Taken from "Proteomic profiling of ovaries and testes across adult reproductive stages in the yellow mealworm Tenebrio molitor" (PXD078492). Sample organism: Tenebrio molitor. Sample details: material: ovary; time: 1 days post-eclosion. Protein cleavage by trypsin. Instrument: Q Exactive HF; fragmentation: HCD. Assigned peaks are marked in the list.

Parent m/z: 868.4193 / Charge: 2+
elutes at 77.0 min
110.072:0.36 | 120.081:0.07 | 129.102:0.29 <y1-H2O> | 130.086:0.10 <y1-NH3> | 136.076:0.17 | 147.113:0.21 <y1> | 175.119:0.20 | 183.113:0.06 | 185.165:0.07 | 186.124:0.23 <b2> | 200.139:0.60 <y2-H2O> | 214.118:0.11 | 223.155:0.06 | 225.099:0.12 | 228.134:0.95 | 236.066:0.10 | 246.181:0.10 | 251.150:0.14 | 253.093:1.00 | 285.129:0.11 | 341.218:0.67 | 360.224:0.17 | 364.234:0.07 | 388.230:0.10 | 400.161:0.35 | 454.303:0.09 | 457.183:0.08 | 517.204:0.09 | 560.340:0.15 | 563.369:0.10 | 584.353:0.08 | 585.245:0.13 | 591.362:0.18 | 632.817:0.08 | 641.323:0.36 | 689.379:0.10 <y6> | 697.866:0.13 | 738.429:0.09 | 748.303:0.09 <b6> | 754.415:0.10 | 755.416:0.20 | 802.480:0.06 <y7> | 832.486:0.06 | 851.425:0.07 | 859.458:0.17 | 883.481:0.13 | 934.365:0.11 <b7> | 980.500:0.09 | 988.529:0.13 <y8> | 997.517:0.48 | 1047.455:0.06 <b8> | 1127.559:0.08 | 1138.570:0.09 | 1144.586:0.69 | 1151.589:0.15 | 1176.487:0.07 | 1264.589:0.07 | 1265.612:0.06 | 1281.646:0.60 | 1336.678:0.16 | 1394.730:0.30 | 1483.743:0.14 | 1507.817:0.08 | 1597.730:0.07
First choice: KGQDD(+57.02)M(+15.99)WITLEQAK (prob. 0.15); KGQD(+57.02)DM(+15.99)WITLEQAK (prob. 0.15); K(+57.02)GQDDM(+15.99)WITLEQAK (prob. 0.05)
Localization is not certain.